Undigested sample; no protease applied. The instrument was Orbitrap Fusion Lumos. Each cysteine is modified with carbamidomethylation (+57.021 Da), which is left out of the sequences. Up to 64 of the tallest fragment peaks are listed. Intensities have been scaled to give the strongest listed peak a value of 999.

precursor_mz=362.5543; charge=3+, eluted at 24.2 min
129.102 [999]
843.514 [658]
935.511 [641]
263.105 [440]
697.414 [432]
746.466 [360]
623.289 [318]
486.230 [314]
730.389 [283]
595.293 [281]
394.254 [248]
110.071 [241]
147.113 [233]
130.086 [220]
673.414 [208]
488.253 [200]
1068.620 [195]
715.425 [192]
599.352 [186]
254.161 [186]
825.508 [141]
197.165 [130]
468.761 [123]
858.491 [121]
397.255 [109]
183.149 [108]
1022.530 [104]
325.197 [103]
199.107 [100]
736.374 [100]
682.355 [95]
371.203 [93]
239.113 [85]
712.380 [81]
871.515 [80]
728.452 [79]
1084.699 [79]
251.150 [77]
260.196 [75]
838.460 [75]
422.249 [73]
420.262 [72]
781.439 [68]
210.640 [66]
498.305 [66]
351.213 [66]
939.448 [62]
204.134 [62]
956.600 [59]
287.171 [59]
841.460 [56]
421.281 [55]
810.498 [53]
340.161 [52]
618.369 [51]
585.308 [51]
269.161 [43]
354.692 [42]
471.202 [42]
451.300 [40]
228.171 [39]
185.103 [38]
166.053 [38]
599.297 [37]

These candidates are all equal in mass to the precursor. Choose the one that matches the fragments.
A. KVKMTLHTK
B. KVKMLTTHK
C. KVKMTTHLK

Answer: C (KVKMTTHLK).

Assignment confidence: 0.99
Peak assignments: y(1)-H2O (129.102), y(6) (730.389), imm H (110.071), y(1) (147.113), y(1)-NH3 (130.086), y(5) (599.352), y(7) (858.491), y(3) (397.255), y(6)-H2O (712.380), y(2) (260.196), y(4) (498.305), y(7)-NH3 (841.460), b(2) (228.171)
Apparently also in the isolation window: RVDDHLM(ox)GK, charge 3, m/z 362.85; its peaks: y(2) (204.134), b(3) (371.203), b(4) (486.230), b(5) (623.289), b(6) (736.374)